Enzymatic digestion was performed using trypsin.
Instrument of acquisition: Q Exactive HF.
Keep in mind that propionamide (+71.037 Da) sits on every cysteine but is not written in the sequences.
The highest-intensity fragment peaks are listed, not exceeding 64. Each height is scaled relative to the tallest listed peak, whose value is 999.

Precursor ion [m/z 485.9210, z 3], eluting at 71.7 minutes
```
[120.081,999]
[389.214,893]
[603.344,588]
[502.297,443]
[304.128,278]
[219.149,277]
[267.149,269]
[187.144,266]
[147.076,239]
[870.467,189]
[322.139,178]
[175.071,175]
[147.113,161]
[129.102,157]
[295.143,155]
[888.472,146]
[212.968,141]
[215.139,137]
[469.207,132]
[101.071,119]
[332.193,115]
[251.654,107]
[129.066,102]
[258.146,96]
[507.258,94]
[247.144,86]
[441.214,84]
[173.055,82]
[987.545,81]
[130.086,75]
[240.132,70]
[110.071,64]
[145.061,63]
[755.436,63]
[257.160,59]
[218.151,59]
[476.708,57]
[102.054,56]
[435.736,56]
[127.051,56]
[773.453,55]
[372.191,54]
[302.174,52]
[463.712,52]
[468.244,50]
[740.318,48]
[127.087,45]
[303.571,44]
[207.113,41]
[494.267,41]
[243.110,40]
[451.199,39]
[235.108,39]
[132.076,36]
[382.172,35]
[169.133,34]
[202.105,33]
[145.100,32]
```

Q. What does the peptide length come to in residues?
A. Residue count: 14.

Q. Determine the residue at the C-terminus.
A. That is lysine (K).

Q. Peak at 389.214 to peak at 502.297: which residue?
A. That is a gap of 113.083, so it matches leucine or isoleucine (L/I) (residue mass 113.084).

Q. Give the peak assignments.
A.
immonium Q: 101.071
immonium F: 120.081
y1-H2O: 129.102
y1-NH3: 130.086
int(N(deam)G-CO): 145.061
a2: 147.076
y1: 147.113
int(N(deam)G): 173.055
b2: 175.071
int(LT-CO): 187.144
int(SF-CO): 207.113
int(LT): 215.139
int(FV-CO): 219.149
int(SF): 235.108
int(GGQ): 243.110
int(FV): 247.144
y5++: 251.654
y2-H2O: 257.160
y2-NH3: 258.146
int(FF-CO): 267.149
int(FF): 295.143
y6++: 302.174
b3-H2O: 304.128
b3: 322.139
y3: 332.193
y4-NH3: 372.191
y4: 389.214
y9-H2O++: 435.736
a4: 441.214
b4-H2O: 451.199
b4: 469.207
y5: 502.297
y6: 603.344
b7: 740.318
y8-H2O: 755.436
y8: 773.453
y9-H2O: 870.467
y9: 888.472
y10: 987.545

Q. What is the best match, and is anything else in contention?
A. SSFFVN(deam)GLTLGGQK
ID confidence: near certain, 99%
Close rivals: none close

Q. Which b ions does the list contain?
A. b2, b3, b4 and b7.

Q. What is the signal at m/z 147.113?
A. Peak at m/z 147.113, assigned y1: the last residue (K), charge 1+.